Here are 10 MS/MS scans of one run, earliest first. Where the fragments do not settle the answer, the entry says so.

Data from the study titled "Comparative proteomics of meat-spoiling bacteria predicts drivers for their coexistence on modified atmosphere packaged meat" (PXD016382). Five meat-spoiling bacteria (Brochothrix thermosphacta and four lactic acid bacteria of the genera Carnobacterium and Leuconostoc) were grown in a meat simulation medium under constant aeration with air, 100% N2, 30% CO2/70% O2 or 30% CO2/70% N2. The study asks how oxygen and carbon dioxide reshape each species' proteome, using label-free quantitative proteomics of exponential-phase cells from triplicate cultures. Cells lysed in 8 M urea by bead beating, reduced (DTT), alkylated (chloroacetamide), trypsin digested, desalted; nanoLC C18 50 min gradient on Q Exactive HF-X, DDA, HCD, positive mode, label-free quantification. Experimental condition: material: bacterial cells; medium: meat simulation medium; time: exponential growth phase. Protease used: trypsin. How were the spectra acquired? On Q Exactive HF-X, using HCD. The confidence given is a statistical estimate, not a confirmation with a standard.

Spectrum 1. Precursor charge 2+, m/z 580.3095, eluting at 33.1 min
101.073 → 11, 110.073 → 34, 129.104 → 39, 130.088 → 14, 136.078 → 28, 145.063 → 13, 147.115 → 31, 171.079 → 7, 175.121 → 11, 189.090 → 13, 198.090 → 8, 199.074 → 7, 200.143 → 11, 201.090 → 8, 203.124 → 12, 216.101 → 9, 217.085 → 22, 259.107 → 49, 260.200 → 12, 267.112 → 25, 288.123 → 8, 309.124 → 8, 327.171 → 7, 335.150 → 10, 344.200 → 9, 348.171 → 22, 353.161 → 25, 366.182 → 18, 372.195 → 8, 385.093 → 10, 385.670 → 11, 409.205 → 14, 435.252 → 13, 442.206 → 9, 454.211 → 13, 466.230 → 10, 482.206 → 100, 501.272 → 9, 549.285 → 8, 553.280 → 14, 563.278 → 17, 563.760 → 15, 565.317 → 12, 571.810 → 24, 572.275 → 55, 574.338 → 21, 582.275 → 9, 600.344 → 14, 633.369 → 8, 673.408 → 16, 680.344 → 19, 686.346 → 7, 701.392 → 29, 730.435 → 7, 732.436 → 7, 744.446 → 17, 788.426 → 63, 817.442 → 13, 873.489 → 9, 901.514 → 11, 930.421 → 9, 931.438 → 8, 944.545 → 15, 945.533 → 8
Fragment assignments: 147.115: y1, 501.272: y5, 600.344: y6, 701.392: y7, 788.426: y8, 901.514: y9, 145.063: b2, 259.107: b3, 372.195: b4, 129.104: y1-H2O, 130.088: y1-NH3, 344.200: a4
Proposed sequence: SGNLSTVN[Ammonia-loss]GTVK - 70%

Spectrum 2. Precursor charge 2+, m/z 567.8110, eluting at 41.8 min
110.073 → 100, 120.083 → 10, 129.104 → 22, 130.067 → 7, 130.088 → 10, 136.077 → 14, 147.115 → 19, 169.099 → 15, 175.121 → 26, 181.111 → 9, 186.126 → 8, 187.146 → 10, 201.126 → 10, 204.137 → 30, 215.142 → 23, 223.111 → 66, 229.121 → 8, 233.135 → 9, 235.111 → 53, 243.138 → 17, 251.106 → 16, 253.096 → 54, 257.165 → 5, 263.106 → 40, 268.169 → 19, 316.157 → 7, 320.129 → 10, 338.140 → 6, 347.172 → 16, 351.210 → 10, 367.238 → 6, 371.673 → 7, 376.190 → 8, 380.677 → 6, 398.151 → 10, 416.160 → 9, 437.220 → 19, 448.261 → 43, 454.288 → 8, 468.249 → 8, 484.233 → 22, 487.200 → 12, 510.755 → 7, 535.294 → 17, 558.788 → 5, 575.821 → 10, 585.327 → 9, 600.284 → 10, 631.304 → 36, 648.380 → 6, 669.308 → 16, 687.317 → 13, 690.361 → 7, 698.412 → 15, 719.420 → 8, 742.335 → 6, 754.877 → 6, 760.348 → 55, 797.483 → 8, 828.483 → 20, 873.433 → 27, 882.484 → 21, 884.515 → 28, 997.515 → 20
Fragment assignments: 147.115: y1, 454.288: y4, 585.327: y5, 698.412: y6, 797.483: y7, 884.515: y8, 251.106: b2, 338.140: b3, 129.104: y1-H2O, 130.088: y1-NH3, 320.129: b3-H2O, 223.111: a2, 110.073: immonium H, 136.077: immonium Y
Proposed sequence: SYSVLMHGLK - 80%

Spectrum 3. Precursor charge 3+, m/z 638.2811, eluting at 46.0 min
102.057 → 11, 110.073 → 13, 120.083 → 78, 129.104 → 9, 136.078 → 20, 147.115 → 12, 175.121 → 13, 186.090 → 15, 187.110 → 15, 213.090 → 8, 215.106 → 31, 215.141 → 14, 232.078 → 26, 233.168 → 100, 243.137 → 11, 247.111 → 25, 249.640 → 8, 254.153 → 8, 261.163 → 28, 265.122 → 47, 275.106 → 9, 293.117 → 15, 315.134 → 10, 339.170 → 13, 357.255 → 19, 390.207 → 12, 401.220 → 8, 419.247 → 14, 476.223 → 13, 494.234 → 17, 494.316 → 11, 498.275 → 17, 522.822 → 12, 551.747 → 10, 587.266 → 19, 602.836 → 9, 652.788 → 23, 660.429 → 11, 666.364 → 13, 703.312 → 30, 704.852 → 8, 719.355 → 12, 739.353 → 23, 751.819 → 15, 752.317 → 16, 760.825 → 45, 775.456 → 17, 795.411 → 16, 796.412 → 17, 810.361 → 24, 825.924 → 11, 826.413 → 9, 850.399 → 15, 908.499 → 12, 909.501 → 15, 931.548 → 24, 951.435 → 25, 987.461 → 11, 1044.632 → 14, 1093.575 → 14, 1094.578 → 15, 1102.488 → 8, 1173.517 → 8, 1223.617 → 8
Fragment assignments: 175.121: y1, 719.355: y5, 850.399: y6, 987.461: y7, 494.234: y7^2, 1102.488: y8, 551.747: y8^2, 1173.517: y9, 587.266: y9^2, 652.788: y10^2, 703.312: y11^2, 760.825: y12^2, 810.361: y13^2, 293.117: b2, 751.819: y12-H2O^2, 752.317: y12-NH3^2, 275.106: b2-H2O, 102.057: a1, 265.122: a2, 110.073: immonium H, 136.078: immonium Y
Proposed sequence: EYVDTMADHMQETWR as its M+1 isotope - 99%
Explained intensity: 33%

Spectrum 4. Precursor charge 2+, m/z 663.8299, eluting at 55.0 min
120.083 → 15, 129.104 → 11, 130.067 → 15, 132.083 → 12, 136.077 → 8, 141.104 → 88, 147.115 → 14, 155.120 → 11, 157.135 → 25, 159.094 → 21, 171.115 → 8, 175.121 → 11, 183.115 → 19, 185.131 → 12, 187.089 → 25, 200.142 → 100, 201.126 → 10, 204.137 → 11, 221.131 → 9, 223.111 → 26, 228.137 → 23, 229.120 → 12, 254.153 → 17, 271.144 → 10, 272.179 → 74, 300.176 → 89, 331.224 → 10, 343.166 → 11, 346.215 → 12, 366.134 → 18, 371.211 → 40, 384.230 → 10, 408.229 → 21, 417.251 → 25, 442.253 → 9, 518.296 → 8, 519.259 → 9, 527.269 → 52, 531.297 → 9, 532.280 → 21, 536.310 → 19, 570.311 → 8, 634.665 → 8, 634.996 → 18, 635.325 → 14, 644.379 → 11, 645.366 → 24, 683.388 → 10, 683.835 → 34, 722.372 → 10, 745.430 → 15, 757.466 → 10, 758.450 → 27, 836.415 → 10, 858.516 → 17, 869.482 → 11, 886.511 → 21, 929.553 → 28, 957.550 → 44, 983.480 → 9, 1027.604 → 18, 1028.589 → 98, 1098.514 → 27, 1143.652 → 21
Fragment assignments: 147.115: y1, 204.137: y2, 408.229: y4, 722.372: y6, 836.415: y7, 983.480: y8, 1098.514: y9, 228.137: b2, 343.166: b3, 129.104: y1-H2O, 519.259: y5-NH3, 200.142: a2, 120.083: immonium F, 159.094: immonium W
Proposed sequence: NIDFNWQGFGK as its M+1 isotope - 95%
Explained intensity: 20%

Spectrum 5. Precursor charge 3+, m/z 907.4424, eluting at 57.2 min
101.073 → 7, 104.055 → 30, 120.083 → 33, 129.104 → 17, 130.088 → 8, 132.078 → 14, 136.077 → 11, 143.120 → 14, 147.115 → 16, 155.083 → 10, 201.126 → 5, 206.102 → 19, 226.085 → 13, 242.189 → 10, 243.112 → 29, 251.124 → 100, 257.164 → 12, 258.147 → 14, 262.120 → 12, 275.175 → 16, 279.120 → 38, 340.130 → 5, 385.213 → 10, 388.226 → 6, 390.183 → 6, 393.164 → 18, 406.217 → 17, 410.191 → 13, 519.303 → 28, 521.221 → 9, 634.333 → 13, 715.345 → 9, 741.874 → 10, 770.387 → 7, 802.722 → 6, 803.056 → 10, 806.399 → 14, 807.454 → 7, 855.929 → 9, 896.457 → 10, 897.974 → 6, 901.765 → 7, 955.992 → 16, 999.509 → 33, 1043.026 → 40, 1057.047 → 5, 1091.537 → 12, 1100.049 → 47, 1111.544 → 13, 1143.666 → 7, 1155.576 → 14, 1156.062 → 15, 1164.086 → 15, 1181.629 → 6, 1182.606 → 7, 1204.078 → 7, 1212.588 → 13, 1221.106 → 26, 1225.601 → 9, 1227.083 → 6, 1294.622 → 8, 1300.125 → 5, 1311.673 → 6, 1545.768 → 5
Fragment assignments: 147.115: y1, 275.175: y2, 406.217: y3, 519.303: y4, 634.333: y5, 741.874: y12^2, 806.399: y13^2, 855.929: y14^2, 955.992: y16^2, 999.509: y17^2, 1043.026: y18^2, 1100.049: y19^2, 1164.086: y20^2, 1221.106: y21^2, 279.120: b2, 393.164: b3, 521.221: b4, 129.104: y1-H2O, 130.088: y1-NH3, 257.164: y2-H2O, 258.147: y2-NH3, 1091.537: y19-NH3^2, 1212.588: y21-NH3^2, 251.124: a2, 201.126: VT internal, 243.112: NQ internal, 262.120: FN internal, 390.183: FNQ internal, 101.073: immonium Q, 104.055: immonium M, 120.083: immonium F, 136.077: immonium Y
Proposed sequence: MFNQNSSVTVESLRDDYVDLMQK as its M+1 isotope - 99%
Explained intensity: 70%

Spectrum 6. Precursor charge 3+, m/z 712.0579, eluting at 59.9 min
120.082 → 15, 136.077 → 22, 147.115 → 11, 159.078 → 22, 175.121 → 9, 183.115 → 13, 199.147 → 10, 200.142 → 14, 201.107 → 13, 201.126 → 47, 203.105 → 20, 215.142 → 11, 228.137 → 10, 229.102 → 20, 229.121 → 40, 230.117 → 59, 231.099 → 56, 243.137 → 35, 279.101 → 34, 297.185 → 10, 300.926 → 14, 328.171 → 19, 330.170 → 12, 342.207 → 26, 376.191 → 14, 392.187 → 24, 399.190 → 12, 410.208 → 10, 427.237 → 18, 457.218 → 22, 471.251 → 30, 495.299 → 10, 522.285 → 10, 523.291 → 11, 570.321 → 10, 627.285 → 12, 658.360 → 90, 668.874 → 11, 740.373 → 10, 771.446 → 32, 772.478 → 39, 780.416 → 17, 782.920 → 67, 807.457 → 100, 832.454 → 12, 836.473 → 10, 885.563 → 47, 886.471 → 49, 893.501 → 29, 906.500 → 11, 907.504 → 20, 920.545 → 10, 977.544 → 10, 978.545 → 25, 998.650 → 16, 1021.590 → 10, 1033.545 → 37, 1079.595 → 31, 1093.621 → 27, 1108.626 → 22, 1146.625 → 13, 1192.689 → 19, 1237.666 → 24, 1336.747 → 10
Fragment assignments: 175.121: y1, 807.457: y7, 920.545: y8, 1021.590: y9, 1108.626: y10, 1237.666: y11, 1336.747: y12, 668.874: y12^2, 782.920: y14^2, 832.454: y15^2, 229.121: b2, 342.207: b3, 471.251: b4, 570.321: b5, 886.471: b16-H2O^2, 201.126: a2, 328.171: VPM internal, 457.218: EVPM internal
Proposed sequence: N[Deamidated]LIEVPMVESTIPHEVIGR - 98%
Explained intensity: 34%

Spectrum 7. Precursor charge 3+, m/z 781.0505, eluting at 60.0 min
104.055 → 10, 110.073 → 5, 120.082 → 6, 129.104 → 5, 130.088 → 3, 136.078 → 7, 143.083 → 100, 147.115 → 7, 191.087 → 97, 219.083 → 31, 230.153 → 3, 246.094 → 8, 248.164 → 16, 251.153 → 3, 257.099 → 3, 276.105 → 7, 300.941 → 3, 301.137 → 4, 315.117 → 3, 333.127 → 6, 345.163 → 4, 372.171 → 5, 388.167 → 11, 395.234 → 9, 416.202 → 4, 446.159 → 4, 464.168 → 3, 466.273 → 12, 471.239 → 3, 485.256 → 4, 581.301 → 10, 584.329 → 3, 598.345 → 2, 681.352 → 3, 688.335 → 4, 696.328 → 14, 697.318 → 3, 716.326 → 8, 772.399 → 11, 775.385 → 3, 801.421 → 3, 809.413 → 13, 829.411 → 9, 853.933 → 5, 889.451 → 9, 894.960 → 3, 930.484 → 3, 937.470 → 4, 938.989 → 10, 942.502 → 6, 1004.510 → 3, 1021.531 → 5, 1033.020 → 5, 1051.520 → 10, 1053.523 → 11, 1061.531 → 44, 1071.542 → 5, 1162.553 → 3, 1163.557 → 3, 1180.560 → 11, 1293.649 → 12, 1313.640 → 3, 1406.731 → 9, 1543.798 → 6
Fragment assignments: 147.115: y1, 248.164: y2, 395.234: y3, 466.273: y4, 581.301: y5, 696.328: y6, 809.413: y7, 937.470: y8, 1051.520: y9, 1180.560: y10, 1293.649: y11, 1406.731: y12, 1543.798: y13, 772.399: y13^2, 853.933: y14^2, 889.451: y15^2, 938.989: y16^2, 1004.510: y17^2, 1033.020: y18^2, 1061.531: y19^2, 219.083: b2, 276.105: b3, 333.127: b4, 464.168: b5, 129.104: y1-H2O, 130.088: y1-NH3, 230.153: y2-H2O, 1162.553: y10-H2O, 315.117: b4-H2O, 446.159: b5-H2O, 191.087: a2, 246.094: MGG internal, 251.153: HL internal, 345.163: GGMV internal, 372.171: AYH internal, 471.239: VAYH internal, 485.256: AYHL internal, 104.055: immonium M, 110.073: immonium H, 120.082: immonium F, 136.078: immonium Y, 1163.557: y10-H2O isotope
Proposed sequence: SMGGMVAYHLLENQLDDAFTK as its M+1 isotope - 99%
Explained intensity: 69%

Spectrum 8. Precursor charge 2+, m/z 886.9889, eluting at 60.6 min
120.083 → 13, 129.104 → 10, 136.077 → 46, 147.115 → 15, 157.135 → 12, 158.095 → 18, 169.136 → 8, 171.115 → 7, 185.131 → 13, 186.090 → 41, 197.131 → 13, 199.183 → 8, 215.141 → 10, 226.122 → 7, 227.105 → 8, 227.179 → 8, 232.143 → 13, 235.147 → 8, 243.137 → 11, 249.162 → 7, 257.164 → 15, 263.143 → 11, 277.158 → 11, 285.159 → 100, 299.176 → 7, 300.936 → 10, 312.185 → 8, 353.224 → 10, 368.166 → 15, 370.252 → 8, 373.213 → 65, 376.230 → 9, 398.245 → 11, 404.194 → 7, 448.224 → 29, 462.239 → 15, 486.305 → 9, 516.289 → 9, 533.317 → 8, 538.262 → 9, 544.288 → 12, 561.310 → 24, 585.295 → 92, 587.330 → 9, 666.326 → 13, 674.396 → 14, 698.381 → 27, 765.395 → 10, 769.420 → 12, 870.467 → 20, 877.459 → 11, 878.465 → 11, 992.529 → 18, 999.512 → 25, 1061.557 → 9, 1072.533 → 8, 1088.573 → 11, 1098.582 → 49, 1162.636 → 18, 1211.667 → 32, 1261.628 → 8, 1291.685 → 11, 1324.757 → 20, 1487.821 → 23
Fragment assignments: 147.115: y1, 373.213: y3, 585.295: y5, 698.381: y6, 769.420: y7, 870.467: y8, 999.512: y9, 1098.582: y10, 1211.667: y11, 1324.757: y12, 1487.821: y13, 186.090: b2, 285.159: b3, 448.224: b4, 561.310: b5, 674.396: b6, 129.104: y1-H2O, 544.288: b5-NH3, 158.095: a2, 257.164: a3, 533.317: a5, 157.135: AL-CO internal, 171.115: AV internal, 185.131: AL internal, 199.183: LI-CO internal, 227.105: PE internal, 227.179: LI internal, 235.147: VY-CO internal, 249.162: YL-CO internal, 263.143: VY internal, 277.158: YL internal, 376.230: VYL internal, 136.077: immonium Y
Proposed sequence: NAVYLIVETALPDPEK as its M+1 isotope - 99%
Explained intensity: 71%

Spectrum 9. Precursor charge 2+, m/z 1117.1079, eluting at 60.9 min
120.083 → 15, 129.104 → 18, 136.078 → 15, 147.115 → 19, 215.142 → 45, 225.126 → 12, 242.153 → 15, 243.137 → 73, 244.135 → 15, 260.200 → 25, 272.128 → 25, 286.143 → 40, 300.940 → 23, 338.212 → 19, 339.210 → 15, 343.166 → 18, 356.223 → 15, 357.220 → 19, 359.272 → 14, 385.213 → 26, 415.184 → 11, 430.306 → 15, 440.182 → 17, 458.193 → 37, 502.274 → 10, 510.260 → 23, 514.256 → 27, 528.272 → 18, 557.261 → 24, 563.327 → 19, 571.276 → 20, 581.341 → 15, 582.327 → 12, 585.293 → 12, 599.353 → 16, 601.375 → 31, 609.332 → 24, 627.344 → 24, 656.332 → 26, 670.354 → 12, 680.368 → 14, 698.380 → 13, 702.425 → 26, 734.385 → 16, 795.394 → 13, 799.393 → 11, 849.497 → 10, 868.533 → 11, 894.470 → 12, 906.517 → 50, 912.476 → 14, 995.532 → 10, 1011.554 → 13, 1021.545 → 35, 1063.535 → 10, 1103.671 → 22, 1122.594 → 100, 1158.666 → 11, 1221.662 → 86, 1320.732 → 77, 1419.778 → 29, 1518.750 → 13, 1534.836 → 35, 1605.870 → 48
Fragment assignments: 147.115: y1, 260.200: y2, 359.272: y3, 430.306: y4, 601.375: y6, 702.425: y7, 849.497: y8, 906.517: y9, 1021.545: y10, 1122.594: y11, 1221.662: y12, 1320.732: y13, 1534.836: y15, 1605.870: y16, 995.532: y20^2, 243.137: b2, 356.223: b3, 528.272: b5, 627.344: b6, 698.380: b7, 912.476: b9, 1011.554: b10, 129.104: y1-H2O, 225.126: b2-H2O, 338.212: b3-H2O, 510.260: b5-H2O, 609.332: b6-H2O, 680.368: b7-H2O, 795.394: b8-H2O, 894.470: b9-H2O, 215.142: a2, 272.128: N[Deamidated]GV internal, 286.143: LN[Deamidated]G internal, 343.166: N[Deamidated]GVA internal, 385.213: LN[Deamidated]GV internal, 120.083: immonium F
Proposed sequence: ELLN[Deamidated]GVADVVVTDGFTGNAVLK as its M+1 isotope - 90%
Explained intensity: 69%

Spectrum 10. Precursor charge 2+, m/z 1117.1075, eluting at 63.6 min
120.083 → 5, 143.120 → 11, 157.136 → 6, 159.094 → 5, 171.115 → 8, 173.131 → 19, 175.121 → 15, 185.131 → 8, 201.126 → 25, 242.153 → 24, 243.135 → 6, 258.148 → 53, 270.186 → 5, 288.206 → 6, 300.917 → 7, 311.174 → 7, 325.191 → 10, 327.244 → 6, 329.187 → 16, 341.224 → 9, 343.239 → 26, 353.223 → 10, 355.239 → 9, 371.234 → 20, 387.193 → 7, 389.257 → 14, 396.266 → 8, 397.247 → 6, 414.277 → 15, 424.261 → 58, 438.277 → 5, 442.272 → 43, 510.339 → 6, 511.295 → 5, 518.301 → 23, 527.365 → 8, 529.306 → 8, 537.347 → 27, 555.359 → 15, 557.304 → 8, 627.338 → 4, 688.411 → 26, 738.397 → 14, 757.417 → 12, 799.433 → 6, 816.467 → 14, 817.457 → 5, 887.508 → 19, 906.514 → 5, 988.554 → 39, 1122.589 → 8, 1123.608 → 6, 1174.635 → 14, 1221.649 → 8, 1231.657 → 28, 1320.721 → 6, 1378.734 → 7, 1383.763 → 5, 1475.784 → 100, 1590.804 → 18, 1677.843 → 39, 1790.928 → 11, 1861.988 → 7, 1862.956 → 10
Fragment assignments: 175.121: y1, 288.206: y2, 389.257: y3, 518.301: y4, 688.411: y6, 816.467: y7, 887.508: y8, 988.554: y9, 1174.635: y10, 1231.657: y11, 1378.734: y12, 1475.784: y13, 738.397: y13^2, 1590.804: y14, 1677.843: y15, 1790.928: y16, 201.126: b2, 258.148: b3, 371.234: b4, 442.272: b5, 555.359: b6, 757.417: b8, 799.433: y7-NH3, 353.223: b4-H2O, 424.261: b5-H2O, 537.347: b6-H2O, 173.131: a2, 343.239: a4, 414.277: a5, 527.365: a6, 143.120: GI-CO internal, 157.136: IA-CO internal, 171.115: GI internal, 185.131: IA internal, 242.153: GIA internal, 243.135: IE internal, 270.186: VGI internal, 341.224: VGIA internal, 355.239: GIAI internal, 387.193: AISD internal, 120.083: immonium F, 159.094: immonium W
Proposed sequence: TVGIAISDPFGWTAQGIETIR as its M+1 isotope - 99%
Explained intensity: 84%